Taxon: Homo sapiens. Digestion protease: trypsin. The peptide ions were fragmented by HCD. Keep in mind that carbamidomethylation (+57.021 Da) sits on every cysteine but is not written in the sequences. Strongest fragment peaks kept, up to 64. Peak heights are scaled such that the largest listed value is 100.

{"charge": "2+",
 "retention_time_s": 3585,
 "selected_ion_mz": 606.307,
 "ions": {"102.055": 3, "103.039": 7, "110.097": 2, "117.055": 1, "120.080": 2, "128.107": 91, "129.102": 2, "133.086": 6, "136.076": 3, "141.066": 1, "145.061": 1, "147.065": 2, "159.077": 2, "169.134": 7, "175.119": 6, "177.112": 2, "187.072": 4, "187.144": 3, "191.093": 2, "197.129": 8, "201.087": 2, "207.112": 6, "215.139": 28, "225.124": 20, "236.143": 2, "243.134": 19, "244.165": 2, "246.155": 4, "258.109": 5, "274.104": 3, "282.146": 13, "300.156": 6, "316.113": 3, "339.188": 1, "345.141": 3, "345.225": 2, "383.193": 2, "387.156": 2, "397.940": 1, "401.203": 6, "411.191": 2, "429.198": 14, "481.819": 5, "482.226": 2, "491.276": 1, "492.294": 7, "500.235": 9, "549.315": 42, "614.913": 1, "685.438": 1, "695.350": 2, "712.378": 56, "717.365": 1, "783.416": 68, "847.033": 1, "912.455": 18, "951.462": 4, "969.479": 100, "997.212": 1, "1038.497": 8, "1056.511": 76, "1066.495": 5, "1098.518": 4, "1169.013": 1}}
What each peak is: imm(E) at 102.055; imm(F) at 120.080; a1 at 128.107; imm(Y) at 136.076; int. SG at 145.061; int. GE-CO at 159.077; y1 at 175.119; int. GE at 187.072; int. EA at 201.087; a2 at 215.139; b2-H2O at 225.124; b2 at 243.134; y2 at 246.155; int. GEA at 258.109; int. SGE at 274.104; b3-H2O at 282.146; b3 at 300.156; int. SGEA at 345.141; y3 at 345.225; a4 at 401.203; b4-H2O at 411.191; b4 at 429.198; b5-H2O at 482.226; y4 at 492.294; b5 at 500.235; y5 at 549.315; y6-NH3 at 695.350; y6 at 712.378; y7 at 783.416; y8 at 912.455; y9-H2O at 951.462; y9 at 969.479; y10-H2O at 1038.497; y10 at 1056.511
Likeliest peptide: [Acetyl]-LSGEAYGFVAR (0.99)
Mods: acetylation on the N-terminus
Formula: C55H82N14O17
Intensity explained: 88%
Cleavages seen: 10 of 10
Source protein: von Willebrand factor (VWF, P04275)
Species: Homo sapiens
Order not shown by the fragments: none